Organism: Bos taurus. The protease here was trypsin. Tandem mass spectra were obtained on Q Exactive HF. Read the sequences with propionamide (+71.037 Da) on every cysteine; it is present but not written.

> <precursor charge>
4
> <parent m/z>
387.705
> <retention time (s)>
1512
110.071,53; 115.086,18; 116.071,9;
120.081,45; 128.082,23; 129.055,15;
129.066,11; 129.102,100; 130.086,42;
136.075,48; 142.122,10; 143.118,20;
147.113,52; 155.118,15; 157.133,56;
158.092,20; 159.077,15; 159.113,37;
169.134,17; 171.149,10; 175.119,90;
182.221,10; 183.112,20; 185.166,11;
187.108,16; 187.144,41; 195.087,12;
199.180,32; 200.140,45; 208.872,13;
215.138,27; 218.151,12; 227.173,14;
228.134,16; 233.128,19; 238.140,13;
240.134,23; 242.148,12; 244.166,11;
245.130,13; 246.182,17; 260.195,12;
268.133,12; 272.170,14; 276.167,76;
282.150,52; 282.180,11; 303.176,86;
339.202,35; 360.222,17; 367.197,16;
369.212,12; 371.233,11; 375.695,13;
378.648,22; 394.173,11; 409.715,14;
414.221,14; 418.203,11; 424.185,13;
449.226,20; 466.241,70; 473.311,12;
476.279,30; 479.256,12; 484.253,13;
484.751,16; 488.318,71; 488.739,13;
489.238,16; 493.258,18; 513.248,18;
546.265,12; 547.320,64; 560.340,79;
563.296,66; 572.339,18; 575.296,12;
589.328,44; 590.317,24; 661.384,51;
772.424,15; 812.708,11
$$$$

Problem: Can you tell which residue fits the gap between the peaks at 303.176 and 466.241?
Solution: gap=163.065; residue=tyrosine (Y); residue mass=163.063

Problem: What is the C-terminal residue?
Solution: Arginine, symbol R.

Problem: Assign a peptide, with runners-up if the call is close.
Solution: KKFPPDNSAPYGAR (prob. 99%)

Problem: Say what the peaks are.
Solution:
  120.08 Imm-F
  129.10 b2^2+
  136.08 Imm-Y
  158.09 y1-NH3
  175.12 y1
  282.15 y5^2+
  303.18 y3
  414.22 b7^2+
  418.20 y8^2+
  424.19 int(PPDN)
  449.23 b8-NH3^2+
  466.24 y4
  484.25 b9-H2O^2+
  484.75 b9-H2O^2+ iso1
  493.26 b9^2+
  546.27 y5-NH3
  563.30 y5

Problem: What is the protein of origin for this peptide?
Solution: Fructose-1,6-bisphosphatase 1 (FBP1, Q3SZB7), residues 231 to 244 (shared; other genes: 1).

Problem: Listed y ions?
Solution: y1, y3, y4, y5 and y8.

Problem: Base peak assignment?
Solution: The peak at m/z 129.102 is assigned to b2^2+, which represents the first 2 residues (KK), charge 2+.

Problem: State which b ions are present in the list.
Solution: b2, b7 and b9.